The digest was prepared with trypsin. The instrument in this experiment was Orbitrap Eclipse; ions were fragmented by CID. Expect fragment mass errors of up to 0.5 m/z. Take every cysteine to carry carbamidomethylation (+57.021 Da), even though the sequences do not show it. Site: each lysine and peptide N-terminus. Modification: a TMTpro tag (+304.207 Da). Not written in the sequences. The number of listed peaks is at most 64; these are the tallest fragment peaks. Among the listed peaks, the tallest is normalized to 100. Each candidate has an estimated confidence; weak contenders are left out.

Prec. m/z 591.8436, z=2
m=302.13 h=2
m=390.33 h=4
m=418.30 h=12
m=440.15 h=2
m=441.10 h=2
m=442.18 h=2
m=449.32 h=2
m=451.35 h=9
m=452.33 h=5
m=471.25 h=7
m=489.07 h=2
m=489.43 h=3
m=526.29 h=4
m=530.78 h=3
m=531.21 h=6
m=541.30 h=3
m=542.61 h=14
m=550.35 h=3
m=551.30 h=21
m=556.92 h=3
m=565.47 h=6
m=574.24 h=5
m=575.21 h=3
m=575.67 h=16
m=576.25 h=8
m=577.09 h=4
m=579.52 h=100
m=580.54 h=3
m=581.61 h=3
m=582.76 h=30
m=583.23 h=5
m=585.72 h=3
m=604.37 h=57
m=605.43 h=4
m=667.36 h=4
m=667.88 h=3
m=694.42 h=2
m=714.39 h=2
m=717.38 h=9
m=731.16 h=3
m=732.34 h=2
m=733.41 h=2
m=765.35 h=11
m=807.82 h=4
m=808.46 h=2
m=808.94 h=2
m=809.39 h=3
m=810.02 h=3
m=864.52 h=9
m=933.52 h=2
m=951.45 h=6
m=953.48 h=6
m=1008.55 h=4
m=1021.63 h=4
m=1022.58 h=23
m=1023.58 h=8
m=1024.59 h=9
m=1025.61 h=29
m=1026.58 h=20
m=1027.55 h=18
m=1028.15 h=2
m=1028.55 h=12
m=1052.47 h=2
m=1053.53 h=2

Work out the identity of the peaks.
579.52 → y5
694.42 → y6 +D
765.35 → y7 +A
418.30 → b1 +I
489.43 → b2 +A
604.37 → b3 +D
717.38 → b4 +I
864.52 → b5 +F
951.45 → b6 +S
1008.55 → b7 +G
302.13 → y3-NH3
471.25 → b2-H2O
933.52 → b6-H2O
390.33 → a1
582.76 → prec-H2O 2+
580.54 → y5 isotope
605.43 → b3 isotope

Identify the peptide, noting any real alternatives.
1. IADIFSGR, 0.99

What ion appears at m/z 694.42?
The signal at m/z 694.42 corresponds to y6, namely the last 6 residues (DIFSGR), charge 1+.